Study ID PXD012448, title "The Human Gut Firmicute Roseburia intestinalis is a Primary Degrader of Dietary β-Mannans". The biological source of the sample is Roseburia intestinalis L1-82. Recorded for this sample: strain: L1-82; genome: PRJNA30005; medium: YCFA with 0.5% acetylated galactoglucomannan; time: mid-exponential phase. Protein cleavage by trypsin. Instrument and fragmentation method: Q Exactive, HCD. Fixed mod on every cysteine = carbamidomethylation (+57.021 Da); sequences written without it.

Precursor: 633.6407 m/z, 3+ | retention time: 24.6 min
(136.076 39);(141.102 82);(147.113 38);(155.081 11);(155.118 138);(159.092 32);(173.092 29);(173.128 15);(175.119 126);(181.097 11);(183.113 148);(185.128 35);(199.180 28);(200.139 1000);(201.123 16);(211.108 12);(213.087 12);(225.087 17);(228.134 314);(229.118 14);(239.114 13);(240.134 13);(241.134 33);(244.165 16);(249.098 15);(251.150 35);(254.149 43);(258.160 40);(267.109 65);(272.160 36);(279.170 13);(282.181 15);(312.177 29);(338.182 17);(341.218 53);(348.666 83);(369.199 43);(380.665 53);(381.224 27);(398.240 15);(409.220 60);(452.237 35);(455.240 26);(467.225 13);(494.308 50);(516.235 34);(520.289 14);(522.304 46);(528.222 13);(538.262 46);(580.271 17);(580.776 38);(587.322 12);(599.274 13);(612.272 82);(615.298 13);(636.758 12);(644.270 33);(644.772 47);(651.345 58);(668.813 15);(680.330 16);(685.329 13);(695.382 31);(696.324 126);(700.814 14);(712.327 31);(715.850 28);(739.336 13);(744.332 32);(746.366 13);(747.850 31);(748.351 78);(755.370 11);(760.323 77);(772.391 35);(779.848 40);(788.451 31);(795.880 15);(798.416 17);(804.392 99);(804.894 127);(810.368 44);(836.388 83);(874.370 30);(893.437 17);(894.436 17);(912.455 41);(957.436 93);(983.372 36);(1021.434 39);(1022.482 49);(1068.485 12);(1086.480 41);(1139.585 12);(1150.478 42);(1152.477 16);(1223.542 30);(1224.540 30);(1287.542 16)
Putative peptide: NIIASLHEFNPM(+15.99)M(+15.99)GHR [0.99]
Modifications: oxidation on M12 and oxidation on M13; Calculated monoisotopic mass: 1897.8927 Da; Precursor error: +4.0 ppm; Protein: Pyruvate, phosphate dikinase (ppdK, A0AAQ2UFV3); Position in protein: 653-668; Observed mass: 1897.900 Da; Order taken from the database: N1-I2, P11-M12
Fragment ions:
| m/z | ion |
|---|---|
| 175.119 | y1 |
| 312.177 | y2 |
| 369.199 | y3 |
| 516.235 | y4 |
| 760.323 | y6 |
| 380.665 | y6^2 |
| 874.370 | y7 |
| 1021.434 | y8 |
| 1150.478 | y9 |
| 1287.542 | y10 |
| 644.270 | y10^2 |
| 700.814 | y11^2 |
| 744.332 | y12^2 |
| 779.848 | y13^2 |
| 836.388 | y14^2 |
| 228.134 | b2 |
| 341.218 | b3 |
| 1139.585 | b10 |
| 452.237 | y4-CH4SO |
| 599.274 | y5-CH4SO |
| 696.324 | y6-CH4SO |
| 348.666 | y6-CH4SO^2 |
| 810.368 | y7-CH4SO |
| 957.436 | y8-CH4SO |
| 1086.480 | y9-CH4SO |
| 1223.542 | y10-CH4SO |
| 612.272 | y10-CH4SO^2 |
| 668.813 | y11-CH4SO^2 |
| 712.327 | y12-CH4SO^2 |
| 747.850 | y13-CH4SO^2 |
| 804.392 | y14-CH4SO^2 |
| 211.108 | b2-NH3 |
| 200.139 | a2 |
| 173.128 | int(SL-CO) |
| 183.113 | int(SL-H2O) |
| 185.128 | int(IA) |
| 201.123 | int(SL) |
| 239.114 | int(HE-CO) |
| 249.098 | int(HE-H2O) |
| 251.150 | int(LH) |
| 254.149 | int(IAS-H2O) |
| 267.109 | int(HE) |
| 272.160 | int(IAS) |
| 338.182 | int(SLH) |
| 409.220 | int(ASLH) |
| 467.225 | int(SLHE) |
| 528.222 | int(HEFN) |
| 644.772 | y10^2 iso1 |
| 804.894 | y14-CH4SO^2 iso1 |
| 1224.540 | y10-CH4SO iso1 |